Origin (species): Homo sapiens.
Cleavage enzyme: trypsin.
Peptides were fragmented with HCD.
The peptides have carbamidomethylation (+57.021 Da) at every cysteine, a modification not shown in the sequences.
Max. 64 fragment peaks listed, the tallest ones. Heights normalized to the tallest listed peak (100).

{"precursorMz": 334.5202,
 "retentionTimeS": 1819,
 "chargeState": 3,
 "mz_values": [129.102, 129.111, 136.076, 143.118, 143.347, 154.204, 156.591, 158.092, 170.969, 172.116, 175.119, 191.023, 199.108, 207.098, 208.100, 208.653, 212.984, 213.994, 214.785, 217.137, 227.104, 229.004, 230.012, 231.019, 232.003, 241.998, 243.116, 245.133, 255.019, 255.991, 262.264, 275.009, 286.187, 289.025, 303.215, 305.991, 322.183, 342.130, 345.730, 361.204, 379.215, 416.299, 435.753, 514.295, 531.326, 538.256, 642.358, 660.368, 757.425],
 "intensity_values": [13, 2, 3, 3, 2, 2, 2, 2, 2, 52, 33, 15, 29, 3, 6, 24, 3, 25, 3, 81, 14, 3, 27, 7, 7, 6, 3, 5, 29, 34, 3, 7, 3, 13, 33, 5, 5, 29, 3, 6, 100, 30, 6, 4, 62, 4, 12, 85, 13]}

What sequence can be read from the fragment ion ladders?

With m/z 334.5202 and charge 3+, the precursor has a neutral mass of 1000.539 Da.

The y-ion series, read from the C-terminus, with a start of 19.018 (water plus a proton):
y1 175.119: +156.101 = R
y2 303.215: +128.096 = K
y3 416.299: +113.084 = L/I
y4 531.326: +115.027 = D
y5 660.368: +129.042 = E
y6 757.425: +97.057 = P
Delta (MH+ - last y): 244.12 = a mass that would fit F + P, or L/I + M

Together the steps give <gap 244.12>PEDLKR, with each open stretch written as its mass. L stands for leucine or isoleucine, which have the same mass.

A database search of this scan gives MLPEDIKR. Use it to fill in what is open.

The gap of 244.12 is ML, calculated 244.125.
Whole peptide: calculated 1000.538 Da, measured 1000.539.

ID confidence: 99%
Peak annotations: [(379.215, "y6 2+"), (660.368, "y5"), (217.137, "a2"), (531.326, "y4"), (175.119, "y1"), (303.215, "y2"), (416.299, "y3"), (342.130, "internal-PED"), (199.108, "internal-PE-CO"), (208.653, "y3 2+"), (227.104, "internal-PE"), (757.425, "y6"), (642.358, "y5-H2O"), (435.753, "y7 2+"), (245.133, "b2"), (514.295, "y4-NH3"), (286.187, "y2-NH3"), (158.092, "y1-NH3")]